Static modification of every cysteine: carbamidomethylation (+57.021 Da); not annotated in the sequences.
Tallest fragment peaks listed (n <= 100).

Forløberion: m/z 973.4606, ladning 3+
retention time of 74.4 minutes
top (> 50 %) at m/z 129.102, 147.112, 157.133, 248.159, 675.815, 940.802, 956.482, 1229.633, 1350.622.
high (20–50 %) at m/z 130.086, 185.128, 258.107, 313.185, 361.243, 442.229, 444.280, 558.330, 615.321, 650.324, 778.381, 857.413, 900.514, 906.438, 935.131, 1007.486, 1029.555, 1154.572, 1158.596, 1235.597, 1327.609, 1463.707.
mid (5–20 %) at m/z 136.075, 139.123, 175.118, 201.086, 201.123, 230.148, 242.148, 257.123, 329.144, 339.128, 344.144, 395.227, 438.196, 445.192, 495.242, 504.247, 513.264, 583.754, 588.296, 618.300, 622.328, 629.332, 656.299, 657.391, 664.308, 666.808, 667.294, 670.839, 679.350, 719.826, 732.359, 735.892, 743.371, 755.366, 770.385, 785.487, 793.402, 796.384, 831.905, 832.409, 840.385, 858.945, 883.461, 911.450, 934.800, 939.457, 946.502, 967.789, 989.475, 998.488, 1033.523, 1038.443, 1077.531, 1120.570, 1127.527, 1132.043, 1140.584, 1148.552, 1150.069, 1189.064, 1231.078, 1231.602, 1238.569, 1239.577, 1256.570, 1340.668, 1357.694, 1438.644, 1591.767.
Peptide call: ALQEAHQQTLDDLQAEEDKVNT(ph)LTK
Conf.: 0.98
Chemical formula: C119H197N34O49P
Mass error: -3.6 ppm
Intensity explained: 76%
Cleavages seen: 23 of 24
Observed mass: 2917.360 Da
Residues whose order the peaks leave open: A1-L2
Assignments:
y1-H2O	129.102
y1-NH3	130.086
y1	147.112
a2	157.133
b2	185.128
internal-EA	201.086
y2-H2O	230.148
internal-LQ	242.148
y2	248.159
internal-QQ	257.123
internal-QE	258.107
b3	313.185
internal-QEA	329.144
internal-LDD	344.144
y3	361.243
b4	442.229
y4-H3PO4	444.280
internal-TLDD	445.192
b9-H2O++	495.242
b9++	504.247
b5	513.264
y11-H3PO4++	615.321
b11++	618.300
a6	622.328
b6	650.324
y5	656.299
y6-H3PO4	657.391
y11++	664.308
b12-H2O++	666.808
b12++	675.815
y12-H3PO4++	679.350
y12-NH3++	719.826
b13++	732.359
y13-H3PO4++	735.892
y6	755.366
b7	778.381
y7-H3PO4	785.487
y14-H3PO4++	793.402
b14++	796.384
b15++	831.905
b15++ isotope	832.409
y7	883.461
y8-H3PO4	900.514
b8	906.438
parent-H3PO4+++	940.802
parent-NH3+++	967.789
b9-H2O	989.475
y8	998.488
b9	1007.486
y9-H3PO4	1029.555
b10	1120.570
y9	1127.527
b20++	1132.043
y20-H3PO4++	1154.572
y10-H3PO4	1158.596
b21++	1189.064
y11-H3PO4	1229.633
b11	1235.597
y10-H2O	1238.569
y10-H2O isotope	1239.577
y10	1256.570
y11	1327.609
b12	1350.622
y12-H3PO4	1357.694
y12-NH3	1438.644
b13	1463.707
b14	1591.767

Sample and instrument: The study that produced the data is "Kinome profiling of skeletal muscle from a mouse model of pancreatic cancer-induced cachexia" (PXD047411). Sample source (organism): Mus musculus. Experimental condition: strain: C57BL/6J; material: quadriceps muscle; extract: multiplexed kinase inhibitor bead enrichment. Proteolysis was carried out with trypsin. Instrument: Q Exactive HF (fragmentation by HCD).